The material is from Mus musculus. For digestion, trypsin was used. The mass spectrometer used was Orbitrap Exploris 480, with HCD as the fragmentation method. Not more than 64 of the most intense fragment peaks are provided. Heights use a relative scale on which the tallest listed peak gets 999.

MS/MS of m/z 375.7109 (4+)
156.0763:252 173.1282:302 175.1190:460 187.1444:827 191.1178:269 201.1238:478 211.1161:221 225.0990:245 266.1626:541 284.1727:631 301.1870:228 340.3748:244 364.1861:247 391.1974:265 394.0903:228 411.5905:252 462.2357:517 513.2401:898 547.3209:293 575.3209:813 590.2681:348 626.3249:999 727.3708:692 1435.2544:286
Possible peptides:
* AFKDIVVTINDHK, probability 99%
Elemental formula: C68H110N18O20
Precursor error: +0.1 ppm
Backbone bonds with an ion: 6 of 12
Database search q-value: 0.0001
Neutral mass: 1498.814 Da
Peak labels:
156.0763 252 ?
173.1282 302 int(VT-CO)
175.1190 460 ?
187.1444 827 ?
191.1178 269 a2
201.1238 478 int(VT)
211.1161 221 ?
225.0990 245 ?
266.1626 541 y2-H2O
284.1727 631 y2
301.1870 228 ?
340.3748 244 ?
364.1861 247 y6^2
391.1974 265 int(FKD)
394.0903 228 ?
411.5905 252 ?
462.2357 517 b4
513.2401 898 y4
547.3209 293 a5
575.3209 813 b5
590.2681 348 ?
626.3249 999 y5
727.3708 692 y6
1435.2544 286 ?